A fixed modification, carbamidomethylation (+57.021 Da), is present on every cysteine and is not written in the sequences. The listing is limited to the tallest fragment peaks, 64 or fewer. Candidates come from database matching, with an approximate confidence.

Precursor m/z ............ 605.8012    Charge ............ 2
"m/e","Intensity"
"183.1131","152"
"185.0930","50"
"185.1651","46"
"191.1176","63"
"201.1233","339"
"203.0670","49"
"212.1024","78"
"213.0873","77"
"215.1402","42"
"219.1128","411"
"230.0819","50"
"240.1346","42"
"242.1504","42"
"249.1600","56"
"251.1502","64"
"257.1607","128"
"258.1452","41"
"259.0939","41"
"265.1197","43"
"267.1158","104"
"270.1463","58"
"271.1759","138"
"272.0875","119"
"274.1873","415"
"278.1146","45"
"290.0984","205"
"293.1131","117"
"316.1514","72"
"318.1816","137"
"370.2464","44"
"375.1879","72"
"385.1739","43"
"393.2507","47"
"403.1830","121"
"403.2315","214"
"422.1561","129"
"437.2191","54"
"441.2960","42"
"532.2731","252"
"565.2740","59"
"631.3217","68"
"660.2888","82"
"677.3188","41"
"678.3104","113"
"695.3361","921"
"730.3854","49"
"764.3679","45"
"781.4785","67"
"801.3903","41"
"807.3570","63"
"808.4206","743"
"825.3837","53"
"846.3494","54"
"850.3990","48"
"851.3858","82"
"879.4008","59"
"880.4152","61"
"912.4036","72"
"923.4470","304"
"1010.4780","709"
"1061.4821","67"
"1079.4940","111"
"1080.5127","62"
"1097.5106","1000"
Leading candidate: ISSDIYEEVR
How sure: very high, 99%
Alternatives: none found
PTMs: none | Chemical formula: C52H83N13O20 | Mass error: +0.1 ppm | Matched intensity: 71% | Bonds covered: 8 of 9 | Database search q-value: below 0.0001 | Protein's organism: Leishmania mexicana | Measured neutral mass: 1209.588 Da | Order taken from the database: V9-R10
Explained peaks: 183.1131 -> b2-H2O | 201.1233 -> b2 | 203.0670 -> int. SD | 257.1607 -> y2-NH3 | 259.0939 -> int. EE | 265.1197 -> int. YE-CO | 270.1463 -> b3-H2O | 272.0875 -> int. SSD-H2O | 274.1873 -> y2 | 290.0984 -> int. SSD | 293.1131 -> int. YE | 316.1514 -> int. SDI | 375.1879 -> a4 | 385.1739 -> b4-H2O | 403.1830 -> b4 | 403.2315 -> y3 | 422.1561 -> int. YEE | 532.2731 -> y4 | 677.3188 -> y5-H2O | 678.3104 -> y5-NH3 | 695.3361 -> y5 | 808.4206 -> y6 | 923.4470 -> y7 | 1010.4780 -> y8 | 1079.4940 -> y9-H2O | 1097.5106 -> y9

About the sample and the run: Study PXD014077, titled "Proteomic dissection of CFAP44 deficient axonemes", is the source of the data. Sample from Leishmania mexicana MHOM/GT/2001/U1103. The study asks how loss of the axonemal protein CFAP44 changes the protein composition of the Leishmania mexicana flagellar axoneme. Flagellar skeletons were purified from CFAP44 knockout promastigotes and the parental Cas9 T7 line and compared by label-free quantitative proteomics. Sample details: strain: MHOM/GT/2001/U1103 Cas9 T7; material: flagellar skeletons (axonemes) of promastigotes; genotype: parental (Cas9 T7); extract: detergent- and salt-insoluble flagellar skeleton fraction. Enzyme: trypsin. Run on Q Exactive, fragmented with HCD.